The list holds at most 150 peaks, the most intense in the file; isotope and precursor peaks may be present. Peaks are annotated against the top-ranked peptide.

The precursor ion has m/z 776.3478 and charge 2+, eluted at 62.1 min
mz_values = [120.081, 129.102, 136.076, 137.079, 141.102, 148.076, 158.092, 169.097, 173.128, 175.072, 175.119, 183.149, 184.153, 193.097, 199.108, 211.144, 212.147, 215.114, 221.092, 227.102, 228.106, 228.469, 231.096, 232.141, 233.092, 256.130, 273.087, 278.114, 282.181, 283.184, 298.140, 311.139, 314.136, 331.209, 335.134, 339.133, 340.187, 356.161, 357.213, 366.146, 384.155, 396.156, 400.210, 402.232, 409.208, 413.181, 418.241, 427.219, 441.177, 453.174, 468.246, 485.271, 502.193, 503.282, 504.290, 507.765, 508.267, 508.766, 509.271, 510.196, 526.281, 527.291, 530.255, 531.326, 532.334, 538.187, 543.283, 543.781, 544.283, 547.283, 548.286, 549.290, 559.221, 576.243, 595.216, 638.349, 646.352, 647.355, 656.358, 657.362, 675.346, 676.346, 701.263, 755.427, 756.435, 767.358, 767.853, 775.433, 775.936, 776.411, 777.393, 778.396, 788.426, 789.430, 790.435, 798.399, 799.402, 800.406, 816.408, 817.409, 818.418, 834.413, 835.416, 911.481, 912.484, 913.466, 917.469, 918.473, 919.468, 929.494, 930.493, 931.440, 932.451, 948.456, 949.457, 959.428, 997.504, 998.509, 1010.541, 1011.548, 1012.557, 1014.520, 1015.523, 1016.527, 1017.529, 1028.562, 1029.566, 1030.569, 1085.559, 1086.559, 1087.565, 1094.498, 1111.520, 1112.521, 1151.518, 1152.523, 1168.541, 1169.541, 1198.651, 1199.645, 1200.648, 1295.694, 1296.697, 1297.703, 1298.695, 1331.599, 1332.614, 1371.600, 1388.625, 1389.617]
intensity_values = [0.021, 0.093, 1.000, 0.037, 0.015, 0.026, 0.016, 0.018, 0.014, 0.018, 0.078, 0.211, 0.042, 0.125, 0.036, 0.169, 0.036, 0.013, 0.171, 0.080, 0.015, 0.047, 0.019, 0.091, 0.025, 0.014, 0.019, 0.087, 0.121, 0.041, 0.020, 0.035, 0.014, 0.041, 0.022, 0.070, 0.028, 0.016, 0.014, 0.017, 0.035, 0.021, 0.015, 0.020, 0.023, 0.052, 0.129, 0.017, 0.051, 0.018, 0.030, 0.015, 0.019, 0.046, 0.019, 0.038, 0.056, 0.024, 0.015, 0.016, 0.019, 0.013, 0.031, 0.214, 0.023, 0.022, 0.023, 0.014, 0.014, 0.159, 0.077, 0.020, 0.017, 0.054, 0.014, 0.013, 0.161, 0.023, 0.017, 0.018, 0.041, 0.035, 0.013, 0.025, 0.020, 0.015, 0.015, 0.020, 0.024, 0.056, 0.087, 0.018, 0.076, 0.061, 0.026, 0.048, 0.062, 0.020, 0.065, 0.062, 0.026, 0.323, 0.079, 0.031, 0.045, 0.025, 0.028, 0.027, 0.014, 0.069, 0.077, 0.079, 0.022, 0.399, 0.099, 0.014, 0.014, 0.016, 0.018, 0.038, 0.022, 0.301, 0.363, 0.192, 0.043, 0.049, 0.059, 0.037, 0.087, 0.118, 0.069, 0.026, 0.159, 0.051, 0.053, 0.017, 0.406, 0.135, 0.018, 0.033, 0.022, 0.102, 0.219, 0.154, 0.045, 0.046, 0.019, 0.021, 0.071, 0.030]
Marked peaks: 136.076 [imm Y]; 137.079 [imm Y M+1]; 158.092 [y1-NH3]; 175.119 [y1]; 193.097 [a2]; 215.114 [y2-NH3]; 221.092 [b2]; 232.141 [y2]; 278.114 [int. YN]; 331.209 [y3]; 335.134 [int. GYN]; 356.161 [a3]; 357.213 [int. LSVG]; 366.146 [b3-H2O]; 384.155 [b3]; 413.181 [a4]; 418.241 [y4]; 441.177 [b4]; 531.326 [y5]; 532.334 [y5 M+1]; 646.352 [y6]; 647.355 [y6 M+1]; 701.263 [b6-NH3]; 816.408 [y8-H2O]; 817.409 [y8-H2O M+1]; 818.418 [y8-H2O M+2]; 834.413 [y8]; 835.416 [y8 M+1]; 948.456 [y9]; 949.457 [y9 M+1]; 1094.498 [y10-NH3]; 1111.520 [y10]; 1112.521 [y10 M+1]; 1151.518 [y11-NH3]; 1152.523 [y11-NH3 M+1]; 1168.541 [y11]; 1169.541 [y11 M+1]; 1331.599 [y12]; 1371.600 [y13-NH3]; 1388.625 [y13]; 1389.617 [y13 M+1]
Likeliest peptide: YGYGYNGMDLSVGR [confident, 99%]
Monoisotopic mass: 1550.6824 Da | Error: -0.9 ppm | Protein: Homeobox protein Hox-A5 (HOXA5, P20719) | Residues: 45-58 | Neutral mass: 1550.681 Da | Residues the ladder does not order: G7-M8
Apparently also in the isolation window: SSVKTPESIVPIAPELQPSTSR (3+), giving 175.072 [b2]; 402.232 [b4]; 503.282 [b5]; 547.283 [y5]; 675.346 [y6]; 788.426 [y7]; 917.469 [y8]; 929.494 [b9]; 1014.520 [y9]; 1028.562 [b10]; 1085.559 [y10]; 1295.694 [y12]

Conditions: Organism(s): Homo sapiens. Proteolysis: trypsin. Instrument: Orbitrap Exploris 480; fragmentation: HCD.